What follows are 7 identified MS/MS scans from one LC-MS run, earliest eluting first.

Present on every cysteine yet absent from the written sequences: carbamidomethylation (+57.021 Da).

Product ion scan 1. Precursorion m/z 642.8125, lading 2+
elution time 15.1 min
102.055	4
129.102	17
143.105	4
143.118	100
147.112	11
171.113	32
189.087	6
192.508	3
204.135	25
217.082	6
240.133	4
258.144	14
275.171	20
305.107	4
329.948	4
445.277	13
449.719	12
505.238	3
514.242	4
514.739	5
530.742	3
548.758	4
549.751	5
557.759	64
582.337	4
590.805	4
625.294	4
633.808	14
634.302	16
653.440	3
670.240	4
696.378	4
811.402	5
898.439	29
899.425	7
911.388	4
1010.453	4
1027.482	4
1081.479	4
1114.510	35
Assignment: GISESDNHGLAGK
Estimated probability: 0.99
Close rivals: none
Modifications: none
Molecular formula: C52H85N17O21
Peaks accounted for: 147.112: y1 | 204.135: y2 | 275.171: y3 | 445.277: y5 | 582.337: y6 | 696.378: y7 | 811.402: y8 | 898.439: y9 | 449.719: y9²⁺ | 1027.482: y10 | 514.242: y10²⁺ | 1114.510: y11 | 557.759: y11²⁺ | 171.113: b2 | 258.144: b3 | 1010.453: b10 | 1081.479: b11 | 129.102: y1-H2O | 505.238: y10-H2O²⁺ | 548.758: y11-H2O²⁺ | 240.133: b3-H2O | 143.118: a2 | 633.808: p-H2O²⁺ | 634.302: p-NH3²⁺ | 189.087: internal SE-CO | 217.082: internal SE | 102.055: imm E | 514.739: y10²⁺ isotope

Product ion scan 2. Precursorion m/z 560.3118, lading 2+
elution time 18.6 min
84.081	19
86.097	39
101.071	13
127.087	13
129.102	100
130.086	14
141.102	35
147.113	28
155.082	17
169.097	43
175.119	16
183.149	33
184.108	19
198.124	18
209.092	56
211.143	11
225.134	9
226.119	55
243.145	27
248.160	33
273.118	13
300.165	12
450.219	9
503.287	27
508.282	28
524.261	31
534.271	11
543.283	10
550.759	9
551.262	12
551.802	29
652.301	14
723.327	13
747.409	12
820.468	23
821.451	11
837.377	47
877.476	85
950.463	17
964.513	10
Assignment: NKGPNFTITK
Estimated probability: 0.99
Close rivals: none
Modifications: none
Molecular formula: C50H82N14O15
Peaks accounted for: 147.113: y1 | 248.160: y2 | 820.468: y7 | 877.476: y8 | 503.287: y9²⁺ | 243.145: b2 | 300.165: b3 | 129.102: y1-H2O | 130.086: y1-NH3 | 225.134: b2-H2O | 226.119: b2-NH3 | 551.802: p-NH3²⁺ | 84.081: imm K-NH3 | 86.097: imm L/I

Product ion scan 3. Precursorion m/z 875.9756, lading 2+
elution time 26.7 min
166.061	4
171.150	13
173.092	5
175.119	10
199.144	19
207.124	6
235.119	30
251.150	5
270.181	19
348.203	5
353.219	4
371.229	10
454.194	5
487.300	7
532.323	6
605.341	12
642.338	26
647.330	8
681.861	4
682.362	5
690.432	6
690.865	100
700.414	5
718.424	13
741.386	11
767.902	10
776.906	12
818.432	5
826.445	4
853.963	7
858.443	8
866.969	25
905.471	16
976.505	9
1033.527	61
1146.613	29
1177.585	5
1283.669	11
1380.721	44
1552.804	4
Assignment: VVATPHLGASTTEAQIR
Estimated probability: 0.99
Close rivals: none
Modifications: none
Molecular formula: C75H127N23O25
Peaks accounted for: 175.119: y1 | 487.300: y4 | 818.432: y7 | 905.471: y8 | 976.505: y9 | 1033.527: y10 | 1146.613: y11 | 1283.669: y12 | 642.338: y12²⁺ | 1380.721: y13 | 690.865: y13²⁺ | 741.386: y14²⁺ | 1552.804: y15 | 776.906: y15²⁺ | 826.445: y16²⁺ | 199.144: b2 | 270.181: b3 | 371.229: b4 | 605.341: b6 | 718.424: b7 | 681.861: y13-H2O²⁺ | 767.902: y15-H2O²⁺ | 353.219: b4-H2O | 700.414: b7-H2O | 171.150: a2 | 690.432: a7 | 866.969: p-H2O²⁺ | 173.092: internal AT | 207.124: internal PH-CO | 235.119: internal PH | 251.150: internal HL | 348.203: internal PHL | 682.362: y13-H2O²⁺ isotope

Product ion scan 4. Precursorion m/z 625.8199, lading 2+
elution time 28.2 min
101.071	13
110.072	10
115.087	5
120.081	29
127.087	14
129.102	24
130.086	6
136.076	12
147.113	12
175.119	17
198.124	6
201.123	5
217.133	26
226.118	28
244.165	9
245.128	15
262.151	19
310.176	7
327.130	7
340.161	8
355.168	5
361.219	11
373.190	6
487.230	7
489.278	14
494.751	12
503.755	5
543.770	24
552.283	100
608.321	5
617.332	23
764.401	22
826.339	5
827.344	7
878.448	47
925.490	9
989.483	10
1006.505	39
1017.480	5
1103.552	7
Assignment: FPQNFQQVSR
Estimated probability: 0.99
Close rivals: none
Modifications: none
Molecular formula: C56H83N17O16
Peaks accounted for: 175.119: y1 | 262.151: y2 | 361.219: y3 | 489.278: y4 | 617.332: y5 | 764.401: y6 | 878.448: y7 | 1006.505: y8 | 503.755: y8²⁺ | 1103.552: y9 | 552.283: y9²⁺ | 245.128: b2 | 373.190: b3 | 487.230: b4 | 989.483: b8 | 494.751: y8-H2O²⁺ | 543.770: y9-NH3²⁺ | 217.133: a2 | 198.124: internal PQ-CO | 226.118: internal PQ | 340.161: internal PQN | 101.071: imm Q | 120.081: imm F

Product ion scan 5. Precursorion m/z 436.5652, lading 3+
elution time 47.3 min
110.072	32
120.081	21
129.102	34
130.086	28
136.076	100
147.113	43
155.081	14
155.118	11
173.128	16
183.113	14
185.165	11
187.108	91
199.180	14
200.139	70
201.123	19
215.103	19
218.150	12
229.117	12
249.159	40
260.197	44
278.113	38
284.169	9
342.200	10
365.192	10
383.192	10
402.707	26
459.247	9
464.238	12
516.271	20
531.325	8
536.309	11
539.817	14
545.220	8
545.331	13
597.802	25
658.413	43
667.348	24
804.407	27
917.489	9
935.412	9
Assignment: LYNLHMFELK
Estimated probability: 0.99
Close rivals: none
Modifications: none
Molecular formula: C62H94N14O15S
Peaks accounted for: 147.113: y1 | 260.197: y2 | 536.309: y4 | 667.348: y5 | 804.407: y6 | 402.707: y6²⁺ | 917.489: y7 | 459.247: y7²⁺ | 516.271: y8²⁺ | 597.802: y9²⁺ | 129.102: y1-H2O | 130.086: y1-NH3 | 249.159: a2 | 278.113: internal YN | 365.192: internal NLH | 545.220: internal HMFE | 110.072: imm H | 120.081: imm F | 136.076: imm Y

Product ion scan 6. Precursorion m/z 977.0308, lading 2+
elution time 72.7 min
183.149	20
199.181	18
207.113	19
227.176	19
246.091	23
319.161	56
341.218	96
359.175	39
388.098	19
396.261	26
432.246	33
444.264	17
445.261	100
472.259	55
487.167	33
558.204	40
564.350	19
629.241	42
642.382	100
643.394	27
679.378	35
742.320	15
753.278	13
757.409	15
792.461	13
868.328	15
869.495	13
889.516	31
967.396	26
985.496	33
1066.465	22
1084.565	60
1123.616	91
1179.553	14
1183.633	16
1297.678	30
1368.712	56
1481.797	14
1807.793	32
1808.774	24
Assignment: LINMIANVVNNDPIIGDK
Estimated probability: 0.99
Close rivals: none
Modifications: none
Molecular formula: C85H145N23O27S
Peaks accounted for: 319.161: y3 | 432.246: y4 | 642.382: y6 | 757.409: y7 | 985.496: y9 | 1084.565: y10 | 1183.633: y11 | 1297.678: y12 | 1368.712: y13 | 1481.797: y14 | 227.176: b2 | 341.218: b3 | 472.259: b4 | 869.495: b8 | 199.181: a2 | 444.264: a4 | 246.091: internal NM | 359.175: internal INM

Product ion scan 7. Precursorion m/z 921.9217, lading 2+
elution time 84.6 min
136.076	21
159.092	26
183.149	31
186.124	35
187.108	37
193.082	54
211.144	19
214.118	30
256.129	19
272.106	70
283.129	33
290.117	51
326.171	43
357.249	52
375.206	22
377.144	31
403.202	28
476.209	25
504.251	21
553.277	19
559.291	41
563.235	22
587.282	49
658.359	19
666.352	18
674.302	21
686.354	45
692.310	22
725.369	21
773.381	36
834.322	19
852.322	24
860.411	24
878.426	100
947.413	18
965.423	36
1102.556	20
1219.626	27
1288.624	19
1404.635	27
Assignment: ASMITGMCLPIDGGFVSS
Estimated probability: 0.90
Close rivals: none
Modifications: only the fixed ones
Molecular formula: C78H127N19O26S3
Peaks accounted for: 193.082: y2 | 878.426: y9 | 290.117: b3 | 403.202: b4 | 504.251: b5 | 692.310: b7 | 965.423: b9 | 1404.635: b14 | 860.411: y9-H2O | 272.106: b3-H2O | 674.302: b7-H2O | 947.413: b9-H2O | 375.206: a4 | 326.171: internal PID | 377.144: internal DGGF | 587.282: internal PIDGGF

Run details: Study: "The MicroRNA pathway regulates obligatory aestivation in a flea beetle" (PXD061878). Sampled organism(s): Psylliodes chrysocephalus. Conditions of this sample: material: whole body, adult females (pool of 4). The sample was digested using trypsin. Fragmentation by HCD; spectra measured on Q Exactive.